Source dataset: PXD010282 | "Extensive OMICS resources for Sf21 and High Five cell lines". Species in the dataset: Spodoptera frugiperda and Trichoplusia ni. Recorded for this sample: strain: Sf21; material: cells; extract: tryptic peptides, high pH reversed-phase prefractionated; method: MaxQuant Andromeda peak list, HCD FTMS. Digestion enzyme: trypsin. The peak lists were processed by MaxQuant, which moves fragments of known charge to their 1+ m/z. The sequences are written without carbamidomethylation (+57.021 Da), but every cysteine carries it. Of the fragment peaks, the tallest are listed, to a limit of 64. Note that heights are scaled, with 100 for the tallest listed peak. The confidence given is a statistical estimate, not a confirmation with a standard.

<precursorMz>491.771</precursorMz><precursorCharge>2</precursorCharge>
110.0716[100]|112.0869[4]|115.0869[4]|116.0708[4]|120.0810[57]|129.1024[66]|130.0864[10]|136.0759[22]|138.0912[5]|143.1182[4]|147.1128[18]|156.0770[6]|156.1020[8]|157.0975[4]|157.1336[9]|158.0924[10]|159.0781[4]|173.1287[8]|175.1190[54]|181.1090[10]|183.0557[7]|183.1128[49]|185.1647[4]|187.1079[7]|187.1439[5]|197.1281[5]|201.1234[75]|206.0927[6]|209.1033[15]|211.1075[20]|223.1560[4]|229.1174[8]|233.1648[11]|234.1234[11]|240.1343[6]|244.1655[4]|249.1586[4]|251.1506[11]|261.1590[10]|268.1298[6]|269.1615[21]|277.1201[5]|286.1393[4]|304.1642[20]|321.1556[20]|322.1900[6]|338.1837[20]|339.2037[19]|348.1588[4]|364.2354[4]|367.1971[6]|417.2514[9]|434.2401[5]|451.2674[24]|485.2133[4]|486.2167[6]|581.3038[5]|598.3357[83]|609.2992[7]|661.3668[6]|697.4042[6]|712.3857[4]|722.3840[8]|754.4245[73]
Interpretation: EVGVFLYR 99%
PTMs: none
Calculated monoisotopic mass: 981.5284 Da
Explained intensity: 60%
Bond coverage: 6 of 7
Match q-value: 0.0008
Explained peaks: 598.3357 is y4, 201.1234 is a2, 754.4245 is y6, 129.1024 is int VG-CO, 120.0810 is F immonium, 175.1190 is y1, 451.2674 is y3, 136.0759 is Y immonium, 304.1642 is int GVF, 321.1556 is y2-NH3, 211.1075 is b2-H2O, 338.1837 is y2, 233.1648 is int FL-CO, 158.0924 is y1-NH3, 261.1590 is int FL, 417.2514 is int GVFL, 229.1174 is b2, 268.1298 is b3-H2O, 367.1971 is b4-H2O, 697.4042 is y5, 434.2401 is y3-NH3, 581.3038 is y4-NH3, 286.1393 is b3, 157.0975 is int VG, 112.0869 is R-NH3 immonium